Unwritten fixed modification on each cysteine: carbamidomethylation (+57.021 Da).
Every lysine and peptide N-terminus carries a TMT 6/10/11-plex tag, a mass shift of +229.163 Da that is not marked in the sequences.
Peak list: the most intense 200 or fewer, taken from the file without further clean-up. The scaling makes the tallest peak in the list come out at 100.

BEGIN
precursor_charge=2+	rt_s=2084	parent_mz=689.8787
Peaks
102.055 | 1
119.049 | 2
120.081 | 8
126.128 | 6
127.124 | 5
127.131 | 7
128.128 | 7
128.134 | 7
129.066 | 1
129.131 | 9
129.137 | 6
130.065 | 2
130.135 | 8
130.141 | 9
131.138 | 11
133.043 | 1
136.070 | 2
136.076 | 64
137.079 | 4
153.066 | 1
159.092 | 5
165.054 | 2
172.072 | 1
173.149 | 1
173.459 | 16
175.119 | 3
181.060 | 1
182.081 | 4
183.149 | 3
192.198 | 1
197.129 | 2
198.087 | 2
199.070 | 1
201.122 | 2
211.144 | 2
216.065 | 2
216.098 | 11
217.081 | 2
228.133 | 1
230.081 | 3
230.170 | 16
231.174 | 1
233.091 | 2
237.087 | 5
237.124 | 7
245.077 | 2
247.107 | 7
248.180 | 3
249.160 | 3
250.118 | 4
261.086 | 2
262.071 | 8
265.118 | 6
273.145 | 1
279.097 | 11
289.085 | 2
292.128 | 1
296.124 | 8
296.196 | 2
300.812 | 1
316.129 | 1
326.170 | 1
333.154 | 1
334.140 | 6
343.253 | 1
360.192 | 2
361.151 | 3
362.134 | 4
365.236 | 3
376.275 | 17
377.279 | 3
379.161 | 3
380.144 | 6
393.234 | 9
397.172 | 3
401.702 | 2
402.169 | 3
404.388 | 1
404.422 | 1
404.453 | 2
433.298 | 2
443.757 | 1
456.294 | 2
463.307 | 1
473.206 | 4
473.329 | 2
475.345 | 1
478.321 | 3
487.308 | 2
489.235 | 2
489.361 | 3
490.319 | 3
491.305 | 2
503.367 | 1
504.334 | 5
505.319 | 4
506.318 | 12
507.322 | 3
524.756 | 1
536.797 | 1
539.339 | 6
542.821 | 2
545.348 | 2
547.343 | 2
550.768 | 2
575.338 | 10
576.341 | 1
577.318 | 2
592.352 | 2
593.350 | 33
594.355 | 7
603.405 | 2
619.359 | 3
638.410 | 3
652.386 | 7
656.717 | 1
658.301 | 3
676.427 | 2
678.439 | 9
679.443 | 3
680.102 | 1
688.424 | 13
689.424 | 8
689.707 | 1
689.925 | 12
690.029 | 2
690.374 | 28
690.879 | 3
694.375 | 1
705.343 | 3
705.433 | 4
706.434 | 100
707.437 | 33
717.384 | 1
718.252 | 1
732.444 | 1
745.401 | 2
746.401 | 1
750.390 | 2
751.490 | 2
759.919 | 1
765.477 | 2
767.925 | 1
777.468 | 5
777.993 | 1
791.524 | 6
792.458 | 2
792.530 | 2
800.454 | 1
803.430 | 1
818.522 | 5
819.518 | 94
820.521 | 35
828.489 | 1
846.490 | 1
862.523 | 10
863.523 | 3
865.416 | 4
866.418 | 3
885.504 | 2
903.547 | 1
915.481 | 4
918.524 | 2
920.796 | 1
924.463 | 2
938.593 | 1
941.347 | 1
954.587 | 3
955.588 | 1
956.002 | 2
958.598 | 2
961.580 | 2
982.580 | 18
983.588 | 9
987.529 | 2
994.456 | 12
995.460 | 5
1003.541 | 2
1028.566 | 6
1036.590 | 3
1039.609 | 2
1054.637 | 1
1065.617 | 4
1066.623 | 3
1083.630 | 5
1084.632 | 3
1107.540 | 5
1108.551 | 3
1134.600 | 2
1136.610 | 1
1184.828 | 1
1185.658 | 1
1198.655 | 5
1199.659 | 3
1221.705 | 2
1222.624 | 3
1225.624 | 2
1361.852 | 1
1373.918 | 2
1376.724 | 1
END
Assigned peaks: 706.434 b4, 819.518 b5, 136.076 immonium Y, 820.521 b5 iso1, 707.437 b4 iso1, 593.350 b3, 982.580 b6, 230.170 intact tag, 506.318 b2, 216.098 TN internal, 279.097 y2-17, 131.138 reporter ion, 575.338 b3-18, 678.439 a4, 129.131 reporter ion, 393.234 b1, 130.141 reporter ion, 983.588 b6 iso1, 130.135 reporter ion, 296.124 y2, 128.128 reporter ion, 247.107 YT-18 internal, 128.134 reporter ion, 594.355 b3 iso1, 127.131 reporter ion, 237.124 YT-28 internal, 380.144 y3-17, 129.137 reporter ion, 265.118 YT internal, 791.524 a5, 126.128 reporter ion, 1083.630 b7, 127.124 reporter ion, 182.081 y1, 137.079 immonium Y iso1, 1065.617 b7-18, 507.322 b2 iso1, 954.587 a6, 478.321 a2, 1084.632 b7 iso1, 379.161 y3-18, 1066.623 b7-18 iso1, 397.172 y3, 679.443 a4 iso1, 365.236 a1, 792.530 a5 iso1, 201.122 IS internal, 198.087 TN-18 internal, 955.588 a6 iso1, 231.174 intact tag iso1, 576.341 b3-18 iso1
Sequence: YISLIYTNY
Assignment confidence: 99%
Monoisotopic mass: 1377.7383 Da
Precursor mass error: +3.3 ppm
Explained intensity: 59%
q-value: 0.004
Protein match: Glutathione S-transferase P (GSTP1, P09211)
Residues: 104-112
Neutral mass: 1377.743 Da
Termini: one end was not made by the enzyme

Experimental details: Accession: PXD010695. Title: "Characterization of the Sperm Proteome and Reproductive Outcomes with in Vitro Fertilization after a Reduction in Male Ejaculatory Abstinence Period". The origin of the sample is Homo sapiens. Sample details: material: sperm from semen; clinical group: normal. The digest was prepared with trypsin. Setup: Orbitrap Fusion, HCD.